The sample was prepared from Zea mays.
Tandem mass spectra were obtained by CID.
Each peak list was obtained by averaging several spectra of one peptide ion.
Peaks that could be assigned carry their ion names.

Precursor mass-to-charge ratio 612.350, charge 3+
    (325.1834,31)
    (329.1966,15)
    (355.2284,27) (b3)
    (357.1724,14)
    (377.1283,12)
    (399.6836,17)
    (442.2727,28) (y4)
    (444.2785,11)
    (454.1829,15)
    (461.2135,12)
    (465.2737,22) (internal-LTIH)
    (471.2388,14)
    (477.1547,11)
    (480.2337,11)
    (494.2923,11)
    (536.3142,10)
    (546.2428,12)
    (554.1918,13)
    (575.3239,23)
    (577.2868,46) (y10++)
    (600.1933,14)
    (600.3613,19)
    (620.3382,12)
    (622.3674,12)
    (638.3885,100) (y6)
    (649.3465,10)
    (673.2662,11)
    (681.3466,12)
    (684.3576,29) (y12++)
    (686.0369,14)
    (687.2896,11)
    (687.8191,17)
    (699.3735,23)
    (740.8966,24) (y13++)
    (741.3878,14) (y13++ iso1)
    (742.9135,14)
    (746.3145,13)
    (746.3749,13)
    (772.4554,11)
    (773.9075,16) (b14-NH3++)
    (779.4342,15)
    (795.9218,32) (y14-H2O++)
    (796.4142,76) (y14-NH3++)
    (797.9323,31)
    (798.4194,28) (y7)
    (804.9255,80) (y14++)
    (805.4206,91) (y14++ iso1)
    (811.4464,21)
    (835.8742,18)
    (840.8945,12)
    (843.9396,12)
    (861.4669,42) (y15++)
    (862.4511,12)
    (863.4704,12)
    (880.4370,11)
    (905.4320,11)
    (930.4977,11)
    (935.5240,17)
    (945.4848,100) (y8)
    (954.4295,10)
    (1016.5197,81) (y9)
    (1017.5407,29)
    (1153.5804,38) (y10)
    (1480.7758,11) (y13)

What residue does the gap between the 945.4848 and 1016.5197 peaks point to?
Measured gap 71.0349 versus residue mass 71.0371: a match to alanine (A).

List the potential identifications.
IIQLTIHAFC(+57.02)PVLGPR
Certainty: firm, 99%

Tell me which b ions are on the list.
b3.